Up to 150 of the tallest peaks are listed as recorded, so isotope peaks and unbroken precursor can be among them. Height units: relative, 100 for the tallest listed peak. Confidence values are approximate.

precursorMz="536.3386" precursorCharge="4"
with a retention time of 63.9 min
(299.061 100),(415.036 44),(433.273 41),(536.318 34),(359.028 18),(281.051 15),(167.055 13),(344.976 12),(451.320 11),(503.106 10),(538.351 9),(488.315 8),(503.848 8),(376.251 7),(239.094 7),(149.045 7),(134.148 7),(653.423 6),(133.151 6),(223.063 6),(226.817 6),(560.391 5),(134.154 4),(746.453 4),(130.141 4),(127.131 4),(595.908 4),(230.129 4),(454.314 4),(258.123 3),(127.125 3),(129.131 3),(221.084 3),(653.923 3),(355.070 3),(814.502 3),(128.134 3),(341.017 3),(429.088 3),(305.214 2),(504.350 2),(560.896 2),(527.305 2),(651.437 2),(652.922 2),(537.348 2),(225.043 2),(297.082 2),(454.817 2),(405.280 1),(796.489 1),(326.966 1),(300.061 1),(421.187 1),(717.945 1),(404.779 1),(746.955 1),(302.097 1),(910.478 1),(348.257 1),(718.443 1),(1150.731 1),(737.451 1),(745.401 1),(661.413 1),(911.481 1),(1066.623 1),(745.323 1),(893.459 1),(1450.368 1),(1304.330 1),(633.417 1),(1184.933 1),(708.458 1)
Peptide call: (+304.21)-K(+304.21)AVVLADEGISK(+304.21), probability 90%
Modified residues: a TMTpro tag on the N-terminus, a TMTpro tag on K1 and a TMTpro tag on K12
Monoisotopic mass: 2141.3241 Da
Precursor error: +0.5 ppm
Explained intensity: 21%
Cleavages seen: 10 of 11
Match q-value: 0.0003
Observed mass: 2141.325 Da
Stretches of unproven order: K1-A2
Matched peaks: 127.125 is reporter, 127.131 is reporter, 128.134 is reporter, 129.131 is reporter, 130.141 is reporter, 133.151 is reporter, 134.148 is reporter, 134.154 is reporter, 305.214 is whole tag, 404.779 is b2^2+, 451.320 is y1, 454.314 is b3^2+, 454.817 is b3^2+ 13C, 503.848 is b4^2+, 504.350 is b4^2+ 13C, 538.351 is y2, 560.391 is b5^2+, 560.896 is b5^2+ 13C, 595.908 is b6^2+, 651.437 is y3, 653.423 is b7^2+, 653.923 is b7^2+ 13C, 708.458 is y4, 717.945 is b8^2+, 718.443 is b8^2+ 13C, 737.451 is b9-H2O^2+, 746.453 is b9^2+, 746.955 is b9^2+ 13C

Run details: Organism(s): Bdellovibrio bacteriovorus HD100. Proteins were digested with trypsin. What were the spectra measured on? Orbitrap Fusion Lumos.